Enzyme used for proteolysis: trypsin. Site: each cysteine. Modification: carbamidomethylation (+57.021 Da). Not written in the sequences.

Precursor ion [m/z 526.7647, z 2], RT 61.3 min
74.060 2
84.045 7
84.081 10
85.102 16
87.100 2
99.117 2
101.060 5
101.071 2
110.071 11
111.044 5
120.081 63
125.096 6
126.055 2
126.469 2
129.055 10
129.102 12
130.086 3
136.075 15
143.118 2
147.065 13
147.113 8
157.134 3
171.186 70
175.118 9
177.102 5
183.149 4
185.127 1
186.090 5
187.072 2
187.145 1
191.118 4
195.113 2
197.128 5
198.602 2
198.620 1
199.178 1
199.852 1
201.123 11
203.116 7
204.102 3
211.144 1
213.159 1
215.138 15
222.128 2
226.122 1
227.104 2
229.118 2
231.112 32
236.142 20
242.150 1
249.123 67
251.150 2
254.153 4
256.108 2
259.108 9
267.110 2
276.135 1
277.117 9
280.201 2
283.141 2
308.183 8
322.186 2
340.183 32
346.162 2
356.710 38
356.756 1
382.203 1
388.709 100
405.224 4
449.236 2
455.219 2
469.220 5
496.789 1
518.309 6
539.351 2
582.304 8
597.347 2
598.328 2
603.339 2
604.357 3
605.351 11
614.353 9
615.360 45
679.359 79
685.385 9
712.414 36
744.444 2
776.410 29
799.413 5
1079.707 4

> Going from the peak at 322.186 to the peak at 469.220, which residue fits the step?
The separation is 147.034, consistent with methionine (M) with oxidation at residue mass 147.035.

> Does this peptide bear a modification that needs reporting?
Yes. Present: oxidation on M6.

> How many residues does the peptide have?
Length: 8 residues.

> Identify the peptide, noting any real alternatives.
EFPPIM(ox)FR
Probability correct: 99%

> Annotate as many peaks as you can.
175.118  y1 +R
322.186  y2 +F
469.220  y3 +M(ox)
582.304  y4 +I
679.359  y5 +P
340.183  y5^2
776.410  y6 +P
388.709  y6^2
277.117  b2 +EF
405.224  y3-CH4SO
518.309  y4-CH4SO
283.141  y4-NH3^2
615.360  y5-CH4SO
308.183  y5-CH4SO^2
712.414  y6-CH4SO
356.710  y6-CH4SO^2
259.108  b2-H2O
249.123  a2
183.149  PI-CO internal
195.113  PP internal
211.144  PI internal
84.045  immonium E-H2O
120.081  immonium F

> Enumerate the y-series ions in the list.
y1, y2, y3, y4, y5 and y6.